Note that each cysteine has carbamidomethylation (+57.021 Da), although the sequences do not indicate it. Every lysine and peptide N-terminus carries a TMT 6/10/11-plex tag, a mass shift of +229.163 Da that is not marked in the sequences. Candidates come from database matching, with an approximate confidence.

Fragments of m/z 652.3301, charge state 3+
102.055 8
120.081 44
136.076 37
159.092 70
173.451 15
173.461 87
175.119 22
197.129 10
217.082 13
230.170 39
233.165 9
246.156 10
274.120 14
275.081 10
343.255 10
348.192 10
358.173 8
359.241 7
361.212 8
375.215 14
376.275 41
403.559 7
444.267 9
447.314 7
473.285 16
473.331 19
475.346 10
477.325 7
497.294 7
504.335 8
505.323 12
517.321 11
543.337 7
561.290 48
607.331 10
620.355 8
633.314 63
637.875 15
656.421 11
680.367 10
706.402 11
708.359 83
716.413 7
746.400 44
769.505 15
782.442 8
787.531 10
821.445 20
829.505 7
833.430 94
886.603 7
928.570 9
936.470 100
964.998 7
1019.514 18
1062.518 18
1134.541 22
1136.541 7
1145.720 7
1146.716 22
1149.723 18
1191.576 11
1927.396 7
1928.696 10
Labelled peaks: 175.12: y1+ +R, 246.16: y2+ +A, 359.24: y3+ +L, 473.29: y4+ +N, 633.31: y5+ +C, 746.40: y6+ +L, 833.43: y7+ +S, 1019.51: y8+ +W, 1134.54: y9+ +D, 361.21: b1+ +M, 561.29: b3+ +AE, 708.36: b4+ +F, 821.45: b5+ +L, 936.47: b6+ +D, 1191.58: b8-H2O+, 680.37: a4+, 274.12: int(WS), 275.08: int(CN), 102.06: imm. E, 120.08: imm. F, 159.09: imm. W, 230.17: whole tag
Candidates, best first: {"MAEFLDWSLCNLAR": "very high"}
Modifications: only the fixed ones
Calculated mass: 1953.9644 Da
Precursor mass error: +2.1 ppm
Intensity explained: 57%
Cleavages seen: 12 of 13
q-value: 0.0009
Protein: Tubulin-specific chaperone D (TBCD, Q9BTW9)
Protein positions: 225-238
Organism: Homo sapiens
Stretches of unproven order: A2-E3
Probably co-isolated: STVAQLVK (2+, m/z 652.42): 376.28: y1+, 475.35: y2+, 517.32: b3+, 716.41: b5+, 829.51: b6+, 928.57: b7+

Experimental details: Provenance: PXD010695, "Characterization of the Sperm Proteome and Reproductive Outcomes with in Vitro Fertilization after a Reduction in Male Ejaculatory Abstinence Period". organism=Homo sapiens. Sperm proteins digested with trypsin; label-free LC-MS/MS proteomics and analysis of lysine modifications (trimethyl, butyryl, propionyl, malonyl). Conditions of this sample: material: sperm from semen; clinical group: normal. Proteins were cut into peptides with trypsin. The instrument in this experiment was Orbitrap Fusion; ions were fragmented by HCD.